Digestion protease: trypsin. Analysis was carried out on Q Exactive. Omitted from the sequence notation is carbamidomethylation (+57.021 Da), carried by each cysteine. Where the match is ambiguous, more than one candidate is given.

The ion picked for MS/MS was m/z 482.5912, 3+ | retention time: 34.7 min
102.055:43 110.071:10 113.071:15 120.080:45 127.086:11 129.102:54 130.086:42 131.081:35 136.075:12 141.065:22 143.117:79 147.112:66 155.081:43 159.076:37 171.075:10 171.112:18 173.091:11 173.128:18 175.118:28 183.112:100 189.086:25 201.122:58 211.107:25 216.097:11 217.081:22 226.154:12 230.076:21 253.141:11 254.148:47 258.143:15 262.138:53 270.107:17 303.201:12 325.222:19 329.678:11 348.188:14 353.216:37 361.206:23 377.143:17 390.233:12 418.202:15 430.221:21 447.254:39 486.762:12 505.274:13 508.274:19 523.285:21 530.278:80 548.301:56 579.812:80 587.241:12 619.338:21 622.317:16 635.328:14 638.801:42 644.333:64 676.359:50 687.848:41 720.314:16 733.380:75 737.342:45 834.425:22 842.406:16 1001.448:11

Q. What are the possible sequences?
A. PGVVSTATGGATGSGVK
Probability: 0.99

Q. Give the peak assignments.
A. 147.112 = y1, 303.201 = y3, 390.233 = y4, 447.254 = y5, 548.301 = y6, 619.338 = y7, 676.359 = y8, 733.380 = y9, 834.425 = y10, 155.081 = b2, 254.148 = b3, 353.216 = b4, 129.102 = y1-H2O, 130.086 = y1-NH3, 329.678 = y8-H2O^2+, 523.285 = b6-H2O, 127.086 = a2, 226.154 = a3, 325.222 = a4, 216.097 = internal TGG

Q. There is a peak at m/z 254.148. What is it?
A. The signal at m/z 254.148 is annotated b3: the first 3 residues (PGV), charge 1+.

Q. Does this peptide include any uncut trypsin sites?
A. None present.